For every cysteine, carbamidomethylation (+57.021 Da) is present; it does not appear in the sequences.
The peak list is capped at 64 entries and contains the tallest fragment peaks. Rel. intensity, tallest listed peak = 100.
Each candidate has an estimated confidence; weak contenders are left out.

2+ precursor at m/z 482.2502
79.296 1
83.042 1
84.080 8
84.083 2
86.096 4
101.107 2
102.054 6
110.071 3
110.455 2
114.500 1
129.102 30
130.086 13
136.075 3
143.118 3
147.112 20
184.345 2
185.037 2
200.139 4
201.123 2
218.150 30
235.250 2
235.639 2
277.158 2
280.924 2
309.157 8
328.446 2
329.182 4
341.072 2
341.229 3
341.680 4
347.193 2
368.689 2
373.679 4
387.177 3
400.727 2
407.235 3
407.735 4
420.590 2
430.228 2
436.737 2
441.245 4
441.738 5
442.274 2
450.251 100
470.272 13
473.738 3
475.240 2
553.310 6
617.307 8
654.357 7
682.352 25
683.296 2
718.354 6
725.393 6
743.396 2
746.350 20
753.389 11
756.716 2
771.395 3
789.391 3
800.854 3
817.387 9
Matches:
1. RLAEM(+15.99)EAK	0.99
Mods: oxidation on M5 | Share of listed intensity explained: 81% | Cleavages seen: 5 of 7 | Measured neutral mass: 962.486 Da
Fragment assignments: {"84.080": "immonium K-NH3", "86.096": "immonium L/I", "101.107": "immonium K", "102.054": "immonium E", "129.102": "y1-H2O", "130.086": "y1-NH3", "147.112": "y1", "200.139": "y2-H2O", "201.123": "y2-NH3", "218.150": "y2", "235.639": "b4++", "309.157": "b5++", "329.182": "y3-H2O", "341.229": "b3", "347.193": "y3", "373.679": "b6++", "430.228": "y4-CH4SO", "442.274": "a4", "450.251": "precursor-CH4SO++", "470.272": "b4", "473.738": "precursor-NH3++", "553.310": "b5-CH4SO", "617.307": "b5", "682.352": "b6-CH4SO", "718.354": "a6", "743.396": "y7-CH4SO", "746.350": "b6", "753.389": "b7-CH4SO", "789.391": "a7", "817.387": "b7"}

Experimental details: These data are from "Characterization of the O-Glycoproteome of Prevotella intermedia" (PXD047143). Sample origin: Prevotella intermedia ATCC 25611 = DSM 20706. Experimental condition: strain: ATCC 25611. Digestion: trypsin. Source instrument: Orbitrap Fusion Lumos.